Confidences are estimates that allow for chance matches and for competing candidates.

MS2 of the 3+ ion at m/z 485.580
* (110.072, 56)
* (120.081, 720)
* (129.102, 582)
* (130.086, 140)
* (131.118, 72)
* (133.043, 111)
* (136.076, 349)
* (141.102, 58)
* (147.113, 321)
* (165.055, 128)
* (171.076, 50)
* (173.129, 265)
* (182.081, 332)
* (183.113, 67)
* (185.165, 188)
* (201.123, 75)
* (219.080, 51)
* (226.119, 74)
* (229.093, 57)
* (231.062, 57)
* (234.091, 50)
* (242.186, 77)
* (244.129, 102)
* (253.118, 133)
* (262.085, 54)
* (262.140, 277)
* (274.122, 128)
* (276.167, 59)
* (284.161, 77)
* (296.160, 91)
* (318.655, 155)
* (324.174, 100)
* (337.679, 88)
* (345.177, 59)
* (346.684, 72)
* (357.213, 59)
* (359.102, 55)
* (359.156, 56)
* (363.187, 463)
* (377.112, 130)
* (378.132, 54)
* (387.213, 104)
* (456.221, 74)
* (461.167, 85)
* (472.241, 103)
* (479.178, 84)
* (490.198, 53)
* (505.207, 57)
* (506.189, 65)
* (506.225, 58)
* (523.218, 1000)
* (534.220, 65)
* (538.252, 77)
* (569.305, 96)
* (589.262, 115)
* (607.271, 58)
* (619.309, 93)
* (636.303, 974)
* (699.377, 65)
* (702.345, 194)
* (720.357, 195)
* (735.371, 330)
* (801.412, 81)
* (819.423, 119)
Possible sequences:
* IKDDFTVIC(+57.02)TDK: 0.99
Modified residues: carbamidomethylation on C9
Molecular formula: C63H103N15O22S
Bond coverage: 10 of 11
From protein: Beta-lactamase domain protein (Cthe_1485, A3DFI5)
Residues: 106-117
Neutral mass: 1453.718 Da
Labelled peaks:
  120.081 immonium F
  129.102 y1-H2O
  130.086 y1-NH3
  133.043 immonium C(cam)
  147.113 y1
  173.129 internal-TV-CO
  183.113 internal-TV-H2O
  201.123 internal-TV
  231.062 internal-DD
  234.091 internal-C(+57.02)T-CO
  242.186 b2
  244.129 y2-H2O
  262.085 internal-C(+57.02)T
  262.140 y2
  274.122 internal-IC(+57.02)
  318.655 y5^2
  345.177 y3-H2O
  357.213 b3
  359.102 internal-C(+57.02)TD-H2O
  359.156 internal-KDD
  363.187 y3
  377.112 internal-C(+57.02)TD
  378.132 internal-DDF
  472.241 b4
  479.178 internal-DDFT
  490.198 internal-IC(+57.02)TD
  505.207 y4-H2O
  506.189 y4-NH3
  506.225 internal-KDDF
  523.218 y4
  607.271 y10^2
  619.309 b5
  636.303 y5
  702.345 b6-H2O
  720.357 b6
  735.371 y6
  801.412 b7-H2O
  819.423 b7

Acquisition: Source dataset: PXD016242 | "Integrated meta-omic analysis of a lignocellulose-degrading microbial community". Protease used: trypsin. These are HCD spectra acquired on Q Exactive.